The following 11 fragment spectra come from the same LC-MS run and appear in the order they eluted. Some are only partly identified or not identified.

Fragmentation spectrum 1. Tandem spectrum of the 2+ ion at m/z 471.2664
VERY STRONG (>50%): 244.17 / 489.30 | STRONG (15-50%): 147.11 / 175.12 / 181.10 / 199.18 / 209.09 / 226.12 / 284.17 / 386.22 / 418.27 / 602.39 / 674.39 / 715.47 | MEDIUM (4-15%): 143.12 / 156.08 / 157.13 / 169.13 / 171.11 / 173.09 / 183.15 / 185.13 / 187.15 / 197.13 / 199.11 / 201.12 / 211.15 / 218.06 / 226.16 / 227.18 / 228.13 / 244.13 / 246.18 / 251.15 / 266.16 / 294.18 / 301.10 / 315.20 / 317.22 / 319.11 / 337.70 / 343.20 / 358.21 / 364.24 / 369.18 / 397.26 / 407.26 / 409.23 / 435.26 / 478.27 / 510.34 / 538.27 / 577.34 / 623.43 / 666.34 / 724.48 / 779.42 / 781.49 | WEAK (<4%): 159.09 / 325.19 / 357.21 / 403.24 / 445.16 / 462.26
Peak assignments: 147.11 (y1 +K) | 284.17 (y2 +H) | 397.26 (y3 +I) | 510.34 (y4 +L) | 623.43 (y5 +I) | 724.48 (y6 +T) | 781.49 (y7 +G) | 218.06 (b2 +C(+57.02)G) | 319.11 (b3 +T) | 266.16 (y2-H2O) | 301.10 (b3-H2O) | 462.26 (precursor-H2O++)
Candidate: C(+57.02)GTILIHK [90%]
Precursor mass error: +1.9 ppm
Bonds covered: 7 of 7
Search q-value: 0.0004
Stretches of unproven order: none

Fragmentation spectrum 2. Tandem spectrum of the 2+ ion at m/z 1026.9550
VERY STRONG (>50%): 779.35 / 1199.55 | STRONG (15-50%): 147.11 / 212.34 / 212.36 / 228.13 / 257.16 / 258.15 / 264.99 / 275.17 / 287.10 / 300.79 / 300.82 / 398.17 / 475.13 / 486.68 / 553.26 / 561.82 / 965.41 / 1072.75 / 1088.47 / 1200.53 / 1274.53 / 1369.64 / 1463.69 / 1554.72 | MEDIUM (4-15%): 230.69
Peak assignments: 147.11 (y1 +K) | 275.17 (y2 +Q) | 553.26 (y4 +YD) | 779.35 (y6 +PE) | 1199.55 (y9 +PHW) | 1369.64 (y11 +GL) | 287.10 (b3 +N(+0.98)GN) | 1088.47 (b11) | 257.16 (y2-H2O) | 258.15 (y2-NH3) | 398.17 (internal PNGE)
Candidate: N(+0.98)GNPNGEGLPHWPEYDQK [80%]; NGN(+0.98)PNGEGLPHWPEYDQK [5%]

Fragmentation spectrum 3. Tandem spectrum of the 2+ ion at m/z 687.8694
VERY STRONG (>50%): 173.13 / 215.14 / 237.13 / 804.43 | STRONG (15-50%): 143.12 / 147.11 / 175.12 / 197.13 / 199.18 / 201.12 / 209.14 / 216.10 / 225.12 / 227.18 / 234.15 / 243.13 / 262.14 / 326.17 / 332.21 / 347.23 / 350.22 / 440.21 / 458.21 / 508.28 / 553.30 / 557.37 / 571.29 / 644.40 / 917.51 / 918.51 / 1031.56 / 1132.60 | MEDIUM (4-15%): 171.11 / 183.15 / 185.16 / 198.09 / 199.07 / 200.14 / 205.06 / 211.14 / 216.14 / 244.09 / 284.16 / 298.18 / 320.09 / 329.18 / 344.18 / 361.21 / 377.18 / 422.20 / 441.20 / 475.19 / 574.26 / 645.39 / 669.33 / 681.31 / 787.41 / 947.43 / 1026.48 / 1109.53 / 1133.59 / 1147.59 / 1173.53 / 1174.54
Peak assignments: 147.11 (y1 +K) | 234.15 (y2 +S) | 347.23 (y3 +I) | 557.37 (y5 +PI) | 644.40 (y6 +S) | 804.43 (y7 +C(+57.02)) | 917.51 (y8 +I) | 1031.56 (y9 +N) | 1132.60 (y10 +T) | 243.13 (b2 +EL) | 344.18 (b3 +T) | 216.14 (y2-H2O) | 787.41 (y7-NH3) | 225.12 (b2-H2O) | 326.17 (b3-H2O) | 440.21 (b4-H2O) | 441.20 (b4-NH3) | 553.30 (b5-H2O) | 215.14 (a2) | 173.13 (internal IS-CO) | 183.15 (internal PI-CO) | 198.09 (internal TN-H2O) | 199.18 (internal II-CO) | 201.12 (internal IS) | 211.14 (internal PI) | 216.10 (internal TN) | 227.18 (internal II) | 298.18 (internal SPI) | 329.18 (internal LTN) | 458.21 (internal IC(+57.02)SP)
Candidate: ELTNIC(+57.02)SPIISK [99%]
Precursor mass error: +1.3 ppm
Bonds covered: 9 of 11
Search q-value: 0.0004
Stretches of unproven order: E1-L2, P8-I9

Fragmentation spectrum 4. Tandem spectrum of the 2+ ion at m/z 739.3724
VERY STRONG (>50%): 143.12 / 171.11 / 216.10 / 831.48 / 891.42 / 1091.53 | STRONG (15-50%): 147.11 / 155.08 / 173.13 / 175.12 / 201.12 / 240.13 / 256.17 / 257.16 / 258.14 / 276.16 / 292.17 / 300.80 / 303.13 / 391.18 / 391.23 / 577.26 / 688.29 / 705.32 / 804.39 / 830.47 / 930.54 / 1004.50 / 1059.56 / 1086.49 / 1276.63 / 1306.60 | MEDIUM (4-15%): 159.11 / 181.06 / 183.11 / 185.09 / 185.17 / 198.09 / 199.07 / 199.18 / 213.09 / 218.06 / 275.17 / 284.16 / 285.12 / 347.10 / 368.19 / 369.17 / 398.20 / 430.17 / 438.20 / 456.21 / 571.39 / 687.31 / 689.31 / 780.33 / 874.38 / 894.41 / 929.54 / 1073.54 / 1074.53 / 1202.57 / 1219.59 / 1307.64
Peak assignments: 147.11 (y1 +K) | 276.16 (y2 +E) | 391.18 (y3 +D) | 577.26 (y4 +W) | 705.32 (y5 +Q) | 804.39 (y6 +V) | 891.42 (y7 +S) | 1004.50 (y8 +L) | 1091.53 (y9 +S) | 1219.59 (y10 +Q) | 171.11 (b2 +GL) | 258.14 (b3 +S) | 687.31 (y5-H2O) | 688.29 (y5-NH3) | 874.38 (y7-NH3) | 1202.57 (y10-NH3) | 240.13 (b3-H2O) | 368.19 (b4-H2O) | 369.17 (b4-NH3) | 456.21 (b5-NH3) | 143.12 (a2) | 173.13 (internal LS-CO) | 183.11 (internal LS-H2O) | 198.09 (internal SQ-H2O) | 201.12 (internal LS) | 216.10 (internal SQ) | 285.12 (internal SQS-H2O) | 303.13 (internal SQS) | 430.17 (internal QWD)
Candidate: GLSQSLSVQWDEK isolated at M+1 [99%]
Bonds covered: 11 of 12
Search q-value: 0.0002
Stretches of unproven order: G1-L2

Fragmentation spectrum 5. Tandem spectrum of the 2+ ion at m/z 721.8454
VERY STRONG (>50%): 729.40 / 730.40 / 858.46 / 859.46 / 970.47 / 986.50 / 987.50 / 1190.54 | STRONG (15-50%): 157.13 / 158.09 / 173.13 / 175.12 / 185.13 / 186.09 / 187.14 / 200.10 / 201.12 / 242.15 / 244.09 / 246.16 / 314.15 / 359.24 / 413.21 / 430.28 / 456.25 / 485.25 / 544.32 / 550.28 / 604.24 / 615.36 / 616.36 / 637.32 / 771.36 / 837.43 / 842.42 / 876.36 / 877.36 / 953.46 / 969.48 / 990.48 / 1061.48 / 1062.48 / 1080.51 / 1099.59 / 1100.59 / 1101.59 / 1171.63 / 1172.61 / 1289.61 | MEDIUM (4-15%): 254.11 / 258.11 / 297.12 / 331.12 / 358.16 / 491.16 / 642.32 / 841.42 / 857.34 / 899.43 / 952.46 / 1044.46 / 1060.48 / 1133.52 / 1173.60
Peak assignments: 175.12 (y1 +R) | 550.28 (y4 +PFM) | 637.32 (y5 +S) | 837.43 (y7 +SI) | 1080.51 (y9 +DQ) | 158.09 (y1-NH3) | 187.14 (a2)
Candidate: TIM(+15.99)DQSISPFMR isolated at M+1 [75%]

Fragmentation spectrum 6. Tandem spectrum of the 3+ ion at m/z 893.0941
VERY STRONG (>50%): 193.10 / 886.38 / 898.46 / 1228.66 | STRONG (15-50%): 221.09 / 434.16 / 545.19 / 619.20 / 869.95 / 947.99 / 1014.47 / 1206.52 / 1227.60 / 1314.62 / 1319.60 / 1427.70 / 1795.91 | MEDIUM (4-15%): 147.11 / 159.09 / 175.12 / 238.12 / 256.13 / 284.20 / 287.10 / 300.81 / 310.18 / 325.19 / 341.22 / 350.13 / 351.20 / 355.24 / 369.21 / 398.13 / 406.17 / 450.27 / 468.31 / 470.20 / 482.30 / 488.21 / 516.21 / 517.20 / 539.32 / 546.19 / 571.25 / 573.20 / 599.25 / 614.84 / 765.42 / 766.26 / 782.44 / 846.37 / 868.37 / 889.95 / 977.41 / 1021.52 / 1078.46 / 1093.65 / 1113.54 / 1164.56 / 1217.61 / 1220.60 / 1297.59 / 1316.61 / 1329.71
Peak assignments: 147.11 (y1 +K) | 310.18 (y2 +Y) | 470.20 (y3 +C(+57.02)) | 571.25 (y4 +T) | 886.38 (y7 +PSM) | 1014.47 (y8 +K) | 1113.54 (y9 +V) | 1314.62 (y11 +SN) | 1427.70 (y12 +I) | 869.95 (y15++ +PTI) | 1795.91 (y16 +G) | 898.46 (y16++) | 947.99 (y17++ +V) | 1021.52 (y18++ +F) | 1164.56 (y21++ +N(+0.98)GN) | 221.09 (b2 +GY) | 350.13 (b3 +E) | 868.37 (y7-H2O) | 1297.59 (y11-NH3) | 889.95 (y16-NH3++) | 619.20 (b6-NH3) | 766.26 (b7-NH3) | 193.10 (a2) | 238.12 (internal GPT-H2O) | 256.13 (internal GPT) | 287.10 (internal N(+0.98)GN) | 434.16 (internal N(+0.98)GNF)
Candidate: GYEN(+0.98)GNFVGPTIISNVKPSMTC(+57.02)YK [95%]
Precursor mass error: +1.5 ppm
Bonds covered: 15 of 23
Stretches of unproven order: G1-Y2, N4-N6, P10-I12, S14-N15, P18-M20

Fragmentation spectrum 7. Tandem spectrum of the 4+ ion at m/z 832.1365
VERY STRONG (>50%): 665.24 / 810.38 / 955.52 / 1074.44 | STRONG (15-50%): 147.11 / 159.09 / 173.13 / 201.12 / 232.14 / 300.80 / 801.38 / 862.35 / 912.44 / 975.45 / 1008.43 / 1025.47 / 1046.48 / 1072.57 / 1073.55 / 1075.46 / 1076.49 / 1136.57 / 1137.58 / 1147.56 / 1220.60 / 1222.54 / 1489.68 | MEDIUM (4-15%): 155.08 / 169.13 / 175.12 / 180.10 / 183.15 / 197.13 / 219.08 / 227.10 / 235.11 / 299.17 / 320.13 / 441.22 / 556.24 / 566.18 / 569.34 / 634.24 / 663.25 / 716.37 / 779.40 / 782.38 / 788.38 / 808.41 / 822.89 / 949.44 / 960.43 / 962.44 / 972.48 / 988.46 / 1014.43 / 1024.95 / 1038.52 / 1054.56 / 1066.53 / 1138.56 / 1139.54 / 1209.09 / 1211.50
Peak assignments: 147.11 (y1 +K) | 441.22 (y3 +YM) | 556.24 (y4 +D) | 1074.44 (y8) | 1211.50 (y9 +H) | 960.43 (y15++) | 1024.95 (y16++ +E) | 1139.54 (y18++ +TK) | 219.08 (b2 +M(+15.99)A) | 862.35 (b8) | 975.45 (b9 +I) | 1046.48 (b10 +A) | 155.08 (b2-CH4SO)
Candidate: M(+15.99)ADKDGDLIATKEEFTAFLHPEEYDYMK isolated at M+2 [90%]
Bonds covered: 11 of 27
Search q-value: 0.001
Stretches of unproven order: M1-A2, D3-L8, T11-K12, E14-L19, P21-Y24, Y26-M27

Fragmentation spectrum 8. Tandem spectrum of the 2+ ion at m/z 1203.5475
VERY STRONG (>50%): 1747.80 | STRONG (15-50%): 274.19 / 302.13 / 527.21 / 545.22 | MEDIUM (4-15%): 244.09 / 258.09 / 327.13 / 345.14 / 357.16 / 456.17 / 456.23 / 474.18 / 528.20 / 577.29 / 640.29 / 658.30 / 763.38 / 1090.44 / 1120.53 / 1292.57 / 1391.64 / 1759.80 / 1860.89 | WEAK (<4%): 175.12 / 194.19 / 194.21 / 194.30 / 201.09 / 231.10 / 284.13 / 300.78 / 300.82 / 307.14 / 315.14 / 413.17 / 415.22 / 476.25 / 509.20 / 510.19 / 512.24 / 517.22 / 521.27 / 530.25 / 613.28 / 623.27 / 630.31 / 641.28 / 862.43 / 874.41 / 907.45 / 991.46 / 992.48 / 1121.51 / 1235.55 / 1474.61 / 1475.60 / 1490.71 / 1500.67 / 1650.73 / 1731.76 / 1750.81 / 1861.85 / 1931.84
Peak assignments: 175.12 (y1 +R) | 274.19 (y2 +V) | 476.25 (y4 +SD) | 577.29 (y5 +T) | 763.38 (y6 +W) | 862.43 (y7 +V) | 1120.53 (y9 +EE) | 1235.55 (y10 +D) | 1292.57 (y11 +G) | 1391.64 (y12 +V) | 1490.71 (y13 +V) | 1650.73 (y14 +C(+57.02)) | 1747.80 (y15 +P) | 874.41 (y15++) | 1860.89 (y16 +I) | 244.09 (b2 +DQ) | 345.14 (b3 +T) | 474.18 (b4 +E) | 545.22 (b5 +A) | 658.30 (b6 +I) | 327.13 (b3-H2O) | 456.17 (b4-H2O) | 527.21 (b5-H2O) | 528.20 (b5-NH3) | 640.29 (b6-H2O) | 641.28 (b6-NH3) | 630.31 (a6) | 201.09 (internal EA) | 231.10 (internal TE) | 258.09 (internal PC(+57.02)) | 284.13 (internal TEA-H2O) | 302.13 (internal TEA) | 357.16 (internal PC(+57.02)V) | 415.22 (internal TEAI) | 456.23 (internal PC(+57.02)VV)
Candidate: DQTEAIPC(+57.02)VVGDEEVWTSDVR isolated at M+1 [99%]
Bonds covered: 17 of 20
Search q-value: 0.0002
Stretches of unproven order: D1-Q2, S18-D19

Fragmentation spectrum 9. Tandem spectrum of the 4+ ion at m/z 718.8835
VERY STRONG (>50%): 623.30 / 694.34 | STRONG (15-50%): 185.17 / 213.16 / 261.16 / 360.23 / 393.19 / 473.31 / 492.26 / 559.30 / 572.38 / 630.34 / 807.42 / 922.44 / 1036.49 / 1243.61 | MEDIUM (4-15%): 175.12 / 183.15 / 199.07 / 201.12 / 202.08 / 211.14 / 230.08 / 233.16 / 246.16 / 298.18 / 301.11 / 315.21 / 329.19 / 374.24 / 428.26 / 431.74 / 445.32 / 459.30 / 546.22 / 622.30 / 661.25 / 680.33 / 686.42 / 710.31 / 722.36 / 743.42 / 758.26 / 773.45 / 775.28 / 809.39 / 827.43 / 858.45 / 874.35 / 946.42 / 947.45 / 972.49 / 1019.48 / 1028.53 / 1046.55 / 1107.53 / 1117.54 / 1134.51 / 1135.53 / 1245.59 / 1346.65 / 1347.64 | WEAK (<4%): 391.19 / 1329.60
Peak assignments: 175.12 (y1 +R) | 391.19 (y3 +TD) | 710.31 (y6 +FGD) | 809.39 (y7 +V) | 946.42 (y8 +H) | 1243.61 (y11 +PSL) | 622.30 (y11++) | 722.36 (y13++ +SL) | 827.43 (y15++ +PI) | 680.33 (b6) | 546.22 (y5-NH3)
Candidate: GLDHKEPILQSPISLPSLHVFGDTDR isolated at M+1 [90%]
Bonds covered: 9 of 25
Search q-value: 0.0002
Stretches of unproven order: G1-E6, P7-S11, P12-I13, S14-L15, P16-L18, F21-D23, T24-D25

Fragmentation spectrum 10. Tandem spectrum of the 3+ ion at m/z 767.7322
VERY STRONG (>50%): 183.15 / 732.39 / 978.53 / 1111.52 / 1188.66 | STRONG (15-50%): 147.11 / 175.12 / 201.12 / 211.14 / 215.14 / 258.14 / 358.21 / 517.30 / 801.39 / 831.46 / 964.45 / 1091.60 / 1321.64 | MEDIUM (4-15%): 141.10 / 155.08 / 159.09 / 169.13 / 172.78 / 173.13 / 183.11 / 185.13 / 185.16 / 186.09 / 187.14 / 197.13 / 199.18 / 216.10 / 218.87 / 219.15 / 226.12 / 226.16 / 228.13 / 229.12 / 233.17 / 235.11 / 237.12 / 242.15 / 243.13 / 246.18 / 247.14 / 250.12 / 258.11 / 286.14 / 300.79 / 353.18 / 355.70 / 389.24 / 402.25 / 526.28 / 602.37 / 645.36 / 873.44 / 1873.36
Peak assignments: 147.11 (y1 +K) | 389.24 (y3 +LE) | 517.30 (y5 +GA) | 645.36 (y6 +Q) | 732.39 (y7 +S) | 831.46 (y8 +V) | 978.53 (y9 +F) | 1091.60 (y10 +I) | 1188.66 (y11 +P) | 801.39 (b7) | 964.45 (b8 +Y) | 1111.52 (b9 +F) | 1321.64 (b11 +PI) | 258.14 (y2-H2O) | 141.10 (b3-H2O++) | 183.15 (internal PI-CO) | 185.13 (internal AL) | 186.09 (internal QG) | 201.12 (internal VE-CO) | 211.14 (internal PI) | 215.14 (internal LE-CO) | 216.10 (internal SQ) | 219.15 (internal FV-CO) | 229.12 (internal VE) | 242.15 (internal GAL) | 243.13 (internal LE) | 247.14 (internal FV) | 286.14 (internal GVE) | 358.21 (internal FPI)
Candidate: KLGVENC(+57.02)YFPIFVSQGALEK isolated at M+2 [99%]
Bonds covered: 11 of 19
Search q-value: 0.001
Stretches of unproven order: K1-C7, G16-A17, L18-E19

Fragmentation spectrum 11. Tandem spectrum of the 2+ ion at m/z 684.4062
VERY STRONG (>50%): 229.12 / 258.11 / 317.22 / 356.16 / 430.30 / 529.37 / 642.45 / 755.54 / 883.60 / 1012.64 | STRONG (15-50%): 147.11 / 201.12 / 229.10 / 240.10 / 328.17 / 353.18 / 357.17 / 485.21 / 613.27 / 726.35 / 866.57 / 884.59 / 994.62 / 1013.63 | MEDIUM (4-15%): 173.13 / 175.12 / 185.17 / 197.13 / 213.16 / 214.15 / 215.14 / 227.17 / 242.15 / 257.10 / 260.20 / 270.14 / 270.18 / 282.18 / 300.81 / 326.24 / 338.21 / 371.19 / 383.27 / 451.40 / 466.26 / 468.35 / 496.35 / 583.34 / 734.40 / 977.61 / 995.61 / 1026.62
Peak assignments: 147.11 (y1 +K) | 260.20 (y2 +L) | 317.22 (y3 +G) | 430.30 (y4 +L) | 529.37 (y5 +V) | 642.45 (y6 +L) | 755.54 (y7 +I) | 883.60 (y8 +Q) | 1012.64 (y9 +E) | 257.10 (b2 +C(+39.99)I) | 356.16 (b3 +V) | 485.21 (b4 +E) | 613.27 (b5 +Q) | 726.35 (b6 +I) | 866.57 (y8-NH3) | 994.62 (y9-H2O) | 995.61 (y9-NH3) | 229.10 (a2) | 328.17 (a3) | 185.17 (internal IV-CO) | 213.16 (internal IV) | 214.15 (internal QI-CO) | 227.17 (internal IL) | 240.10 (internal EQ-H2O) | 242.15 (internal QI) | 258.11 (internal EQ) | 270.18 (internal VLG) | 326.24 (internal ILV) | 353.18 (internal EQI-H2O) | 357.17 (internal VEQ) | 371.19 (internal EQI) | 383.27 (internal LVLG)
Candidate: C(+39.99)IVEQILVLGLK [75%]

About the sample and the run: The biological material was derived from Rattus norvegicus. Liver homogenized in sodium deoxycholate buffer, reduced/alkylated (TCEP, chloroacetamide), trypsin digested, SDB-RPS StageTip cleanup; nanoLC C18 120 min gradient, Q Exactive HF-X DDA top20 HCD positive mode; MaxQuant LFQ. Experimental condition: strain: Sprague-Dawley; material: liver; treatment: none (standard diet alone); dose: 0 mg/kg body weight; medium: standard diet; time: 12 weeks. Cleavage enzyme: trypsin. The data were collected using HCD fragmentation.